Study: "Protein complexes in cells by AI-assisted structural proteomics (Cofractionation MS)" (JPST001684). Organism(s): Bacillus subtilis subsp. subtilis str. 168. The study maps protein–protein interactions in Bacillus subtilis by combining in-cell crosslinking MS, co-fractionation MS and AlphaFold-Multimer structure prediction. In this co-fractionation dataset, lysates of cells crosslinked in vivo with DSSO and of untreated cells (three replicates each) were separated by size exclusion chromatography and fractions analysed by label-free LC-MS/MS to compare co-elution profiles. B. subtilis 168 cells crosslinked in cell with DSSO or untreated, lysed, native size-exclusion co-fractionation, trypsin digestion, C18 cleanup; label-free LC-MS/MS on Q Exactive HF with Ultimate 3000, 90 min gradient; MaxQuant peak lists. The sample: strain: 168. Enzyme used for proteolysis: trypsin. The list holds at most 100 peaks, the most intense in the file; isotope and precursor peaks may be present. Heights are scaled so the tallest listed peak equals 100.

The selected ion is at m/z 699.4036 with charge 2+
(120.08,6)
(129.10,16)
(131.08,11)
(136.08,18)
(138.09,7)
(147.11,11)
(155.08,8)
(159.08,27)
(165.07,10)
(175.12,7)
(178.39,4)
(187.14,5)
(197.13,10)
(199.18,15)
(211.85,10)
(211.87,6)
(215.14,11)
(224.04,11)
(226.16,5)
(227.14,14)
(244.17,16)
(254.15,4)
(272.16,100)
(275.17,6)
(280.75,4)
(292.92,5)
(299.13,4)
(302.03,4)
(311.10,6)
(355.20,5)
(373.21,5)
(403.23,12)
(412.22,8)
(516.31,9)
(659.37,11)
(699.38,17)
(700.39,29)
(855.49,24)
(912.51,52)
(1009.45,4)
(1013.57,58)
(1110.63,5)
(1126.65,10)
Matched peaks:
- y1-H2O+, 129.10
- a2+, 131.08
- y1+, 147.11
- internal GP, 155.08
- b2+, 159.08
- internal IT-CO, 187.14
- internal PV, 197.13
- internal IT, 215.14
- a3+, 244.17
- b3-H2O+, 254.15
- b3+, 272.16
- y3+, 275.17
- internal TGPV, 355.20
- y4+, 403.23
- y5+, 516.31
- y6+, 659.37
- y8+, 855.49
- y9+, 912.51
- y10+, 1013.57
- y11+, 1126.65
Suggested sequence: SAIITGPVE[+14.0157]LQGAK
ID confidence: strong, 90%
Modifications: methylation on E9; Molecular formula: C62H108N16O20; Calculated monoisotopic mass: 1396.7926 Da; Bonds covered: 10 of 13; From protein: UDP-N-acetylglucosamine 1-carboxyvinyltransferase 2 (murAB, P19670); Location: 351-364; Taxon: Bacillus subtilis; Order taken from the database: S1-A2, P7-V8, G12-A13